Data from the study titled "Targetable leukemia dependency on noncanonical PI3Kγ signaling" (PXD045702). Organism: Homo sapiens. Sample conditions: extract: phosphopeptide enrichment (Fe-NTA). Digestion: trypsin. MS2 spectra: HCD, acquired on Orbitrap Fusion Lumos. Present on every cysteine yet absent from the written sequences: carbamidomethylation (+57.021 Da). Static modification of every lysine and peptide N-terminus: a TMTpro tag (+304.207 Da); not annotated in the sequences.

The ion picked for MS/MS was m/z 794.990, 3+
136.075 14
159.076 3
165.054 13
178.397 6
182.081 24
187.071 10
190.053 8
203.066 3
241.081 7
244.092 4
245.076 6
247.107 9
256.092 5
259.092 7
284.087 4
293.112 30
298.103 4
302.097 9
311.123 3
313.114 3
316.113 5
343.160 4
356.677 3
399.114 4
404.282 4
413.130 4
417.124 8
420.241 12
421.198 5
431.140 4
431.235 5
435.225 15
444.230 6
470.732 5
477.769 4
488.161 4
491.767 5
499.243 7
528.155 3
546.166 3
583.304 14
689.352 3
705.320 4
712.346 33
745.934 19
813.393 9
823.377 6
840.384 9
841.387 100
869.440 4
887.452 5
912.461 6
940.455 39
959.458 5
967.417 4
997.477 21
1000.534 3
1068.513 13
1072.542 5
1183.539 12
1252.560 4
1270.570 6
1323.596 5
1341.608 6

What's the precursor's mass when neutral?
2381.948 Da, found by subtracting 1.00728 from the m/z and multiplying the difference by 3.

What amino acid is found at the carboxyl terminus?
Y, that is, tyrosine.

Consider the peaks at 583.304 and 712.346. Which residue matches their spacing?
Observed difference: 129.042. Matching residue: glutamate (E). Residue mass: 129.043.

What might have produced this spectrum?
1) DYEEVGADSADGEDEGEEY (confidence 0.99)

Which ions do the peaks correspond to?
182.081  y1
311.123  y2
420.241  b1
583.304  b2
712.346  b3
841.387  b4
940.455  b5
997.477  b6
1068.513  b7
1183.539  b8
1270.570  b9
1341.608  b10
293.112  y2-H2O
823.377  b4-H2O
1252.560  b9-H2O
1323.596  b10-H2O
813.393  a4
912.461  a5
159.076  internal SA
187.071  internal AD
203.066  internal DS
241.081  internal EE-H2O
244.092  internal GAD
245.076  internal ED
259.092  internal EE
284.087  internal DGE-H2O
298.103  internal EGE-H2O
302.097  internal DGE
316.113  internal EGE
343.160  internal VGAD
417.124  internal DGED
431.140  internal GEDE
136.075  Y immonium

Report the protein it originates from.
Tubulin alpha-1C chain (TUBA1C, Q9BQE3), residues 431 to 449.

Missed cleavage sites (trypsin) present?
No missed sites.